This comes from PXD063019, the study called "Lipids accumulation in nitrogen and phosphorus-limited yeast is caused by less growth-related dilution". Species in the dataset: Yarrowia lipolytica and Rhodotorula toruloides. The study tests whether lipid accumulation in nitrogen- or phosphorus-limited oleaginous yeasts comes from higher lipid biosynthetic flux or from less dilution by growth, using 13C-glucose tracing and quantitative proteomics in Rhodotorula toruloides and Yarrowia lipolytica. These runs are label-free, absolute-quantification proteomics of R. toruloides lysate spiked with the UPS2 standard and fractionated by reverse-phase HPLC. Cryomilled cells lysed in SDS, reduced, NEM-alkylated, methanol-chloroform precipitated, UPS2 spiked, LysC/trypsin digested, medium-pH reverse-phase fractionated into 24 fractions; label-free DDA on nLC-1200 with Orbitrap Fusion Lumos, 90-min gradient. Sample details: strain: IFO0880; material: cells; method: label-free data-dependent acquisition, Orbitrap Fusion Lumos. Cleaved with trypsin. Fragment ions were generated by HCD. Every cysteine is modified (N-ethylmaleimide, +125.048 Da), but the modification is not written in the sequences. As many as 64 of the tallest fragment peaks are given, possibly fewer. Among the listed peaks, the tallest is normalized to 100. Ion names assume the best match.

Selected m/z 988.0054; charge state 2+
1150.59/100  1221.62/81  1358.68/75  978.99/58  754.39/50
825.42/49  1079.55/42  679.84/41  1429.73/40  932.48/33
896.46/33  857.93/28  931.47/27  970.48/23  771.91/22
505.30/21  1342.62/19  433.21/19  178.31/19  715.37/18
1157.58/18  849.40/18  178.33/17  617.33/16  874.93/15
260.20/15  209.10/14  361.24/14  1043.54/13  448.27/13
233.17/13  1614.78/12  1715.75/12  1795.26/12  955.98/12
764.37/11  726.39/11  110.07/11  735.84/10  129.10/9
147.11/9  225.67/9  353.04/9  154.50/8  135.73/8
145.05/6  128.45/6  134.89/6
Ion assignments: imm H 110.07, y1-H2O 129.10, y1 147.11, int(AH) 209.10, a2 233.17, y2 260.20, y3 361.24, b4 433.21, y4 448.27, y5 505.30, b6 617.33, y13++ 679.84, y14++ 715.37, b7 754.39, b15++ 764.37, y15++ 771.91, b8 825.42, b17-H2O++ 849.40, y17++ 857.93, b9 896.46, y18++ 931.47, y9 932.48, parent-H2O++ 978.99, b10 1043.54, y10 1079.55, y11 1150.59, b11 1157.58, y12 1221.62, y13 1358.68, y14 1429.73, b16 1614.78
Candidates:
  LFGDLAHAAFNNAQGSTLK	0.99
PTMs: none; Calculated mass: 1973.9959 Da; Mass error: +0.2 ppm; Share of listed intensity explained: 82%; Bonds covered: 15 of 18; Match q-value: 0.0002; Measured neutral mass: 1973.996 Da; Order not fixed by the main ion series: G3-D4, N12-Q14